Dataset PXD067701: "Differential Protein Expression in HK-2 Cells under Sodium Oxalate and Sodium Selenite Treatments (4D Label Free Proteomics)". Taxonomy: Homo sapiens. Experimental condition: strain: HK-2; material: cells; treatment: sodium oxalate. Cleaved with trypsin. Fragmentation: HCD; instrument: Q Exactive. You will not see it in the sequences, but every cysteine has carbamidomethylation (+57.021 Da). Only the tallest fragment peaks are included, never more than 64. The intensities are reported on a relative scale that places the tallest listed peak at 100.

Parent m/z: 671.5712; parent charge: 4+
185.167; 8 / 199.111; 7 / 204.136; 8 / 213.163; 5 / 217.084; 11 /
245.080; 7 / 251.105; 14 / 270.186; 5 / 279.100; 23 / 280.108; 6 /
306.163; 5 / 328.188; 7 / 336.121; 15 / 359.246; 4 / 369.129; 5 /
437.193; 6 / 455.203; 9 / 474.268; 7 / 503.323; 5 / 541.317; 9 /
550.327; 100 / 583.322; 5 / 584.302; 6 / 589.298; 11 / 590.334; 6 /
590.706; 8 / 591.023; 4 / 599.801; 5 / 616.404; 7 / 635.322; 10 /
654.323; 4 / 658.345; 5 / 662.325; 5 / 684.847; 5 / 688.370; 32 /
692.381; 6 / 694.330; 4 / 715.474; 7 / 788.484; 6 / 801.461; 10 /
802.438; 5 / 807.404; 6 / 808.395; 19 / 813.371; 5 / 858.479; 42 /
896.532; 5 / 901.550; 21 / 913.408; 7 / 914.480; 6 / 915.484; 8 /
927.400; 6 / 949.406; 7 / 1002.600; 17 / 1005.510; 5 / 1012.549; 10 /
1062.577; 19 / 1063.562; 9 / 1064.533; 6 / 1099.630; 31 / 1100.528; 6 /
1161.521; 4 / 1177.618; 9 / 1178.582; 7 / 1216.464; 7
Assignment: ANEFHDVNCEVVAVSVDSHFSHLA
Confidence in the match: more likely than not
Observed mass: 2682.256 Da
Peak assignments: 913.408: y8 | 599.801: y11(2+) | 635.322: y12(2+) | 684.847: y13(2+) | 927.400: b8 | 1216.464: b10 | 455.203: b8-H2O(2+)